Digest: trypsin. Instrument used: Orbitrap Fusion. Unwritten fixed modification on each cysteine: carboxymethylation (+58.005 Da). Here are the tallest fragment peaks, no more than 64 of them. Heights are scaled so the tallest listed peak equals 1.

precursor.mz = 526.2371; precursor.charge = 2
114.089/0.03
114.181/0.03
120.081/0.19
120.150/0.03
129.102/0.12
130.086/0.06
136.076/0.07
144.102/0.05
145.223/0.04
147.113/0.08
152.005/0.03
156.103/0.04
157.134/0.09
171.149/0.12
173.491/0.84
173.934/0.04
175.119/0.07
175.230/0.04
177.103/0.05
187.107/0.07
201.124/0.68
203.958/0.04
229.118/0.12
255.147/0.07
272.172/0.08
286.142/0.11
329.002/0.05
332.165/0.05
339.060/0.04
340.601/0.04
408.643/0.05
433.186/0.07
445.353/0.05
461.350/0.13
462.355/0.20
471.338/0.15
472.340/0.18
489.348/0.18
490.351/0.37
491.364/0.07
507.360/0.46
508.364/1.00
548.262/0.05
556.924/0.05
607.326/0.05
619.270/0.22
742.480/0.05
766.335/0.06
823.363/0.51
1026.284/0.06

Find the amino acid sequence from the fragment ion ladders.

The precursor, m/z 526.2371 with charge state 2+, has neutral mass 1050.460 Da.

y ions: C-terminus first, starting mass water plus a proton (19.018):
y1 175.119: +156.101 = R
y2 272.172: +97.053 = P
y3 433.186: +161.014 = C(+58.01)
y4 619.270: +186.084 = W
y5 766.335: +147.065 = F
y6 823.363: +57.028 = G
Difference between MH+ and the last y ion: 228.10 = a gap (could be D + L/I, or E + V, or M + P, or N + N, in either order)

b ladder, read from the N-terminal end, beginning with a proton (1.007):
b2 229.118: +228.111 = a gap (could be D + L/I, or E + V, or M + P, in either order)
b3 286.142: +57.024 = G

Partial sequence: [228.111]GFWCPR.

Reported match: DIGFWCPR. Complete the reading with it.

DI weighs 228.111, for the gap of 228.111.
Its calculated mass is 1050.459 Da, and the precursor gives 1050.460.

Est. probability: 99%
Annotation: y(1) 175.119; y(2) 272.172; y(3) 433.186; y(4) 619.270; y(5) 766.335; y(6) 823.363; b(2) 229.118; b(3) 286.142; y(2)-NH3 255.147; a(2) 201.124; imm F 120.081